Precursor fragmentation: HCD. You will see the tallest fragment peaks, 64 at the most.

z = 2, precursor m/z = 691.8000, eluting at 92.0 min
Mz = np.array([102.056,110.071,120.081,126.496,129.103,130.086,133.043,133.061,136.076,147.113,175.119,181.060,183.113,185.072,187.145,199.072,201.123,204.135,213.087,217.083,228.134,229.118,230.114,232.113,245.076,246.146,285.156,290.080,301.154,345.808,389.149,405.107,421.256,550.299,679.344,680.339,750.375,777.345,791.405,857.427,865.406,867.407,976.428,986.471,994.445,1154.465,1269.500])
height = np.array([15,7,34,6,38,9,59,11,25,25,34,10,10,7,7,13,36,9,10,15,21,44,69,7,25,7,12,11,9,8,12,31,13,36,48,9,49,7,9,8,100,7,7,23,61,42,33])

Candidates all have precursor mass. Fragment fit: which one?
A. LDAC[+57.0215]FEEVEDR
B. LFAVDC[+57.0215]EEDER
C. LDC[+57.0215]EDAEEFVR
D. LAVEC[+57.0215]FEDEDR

C
Totals of matched b and y ions: 4 for A, 2 for B, 11 for C and 2 for D.

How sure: 99%
Identified fragments:
mz,ion
175.119,y1
421.256,y3
550.299,y4
679.344,y5
750.375,y6
865.406,y7
994.445,y8
1154.465,y9
1269.500,y10
229.118,b2
389.149,b3
976.428,y8-H2O
201.123,a2
217.083,internal ED-CO
245.076,internal ED
290.080,internal C[+57.0215]E
405.107,internal DC[+57.0215]E
102.056,imm(E)
120.081,imm(F)
133.043,imm(C(cam))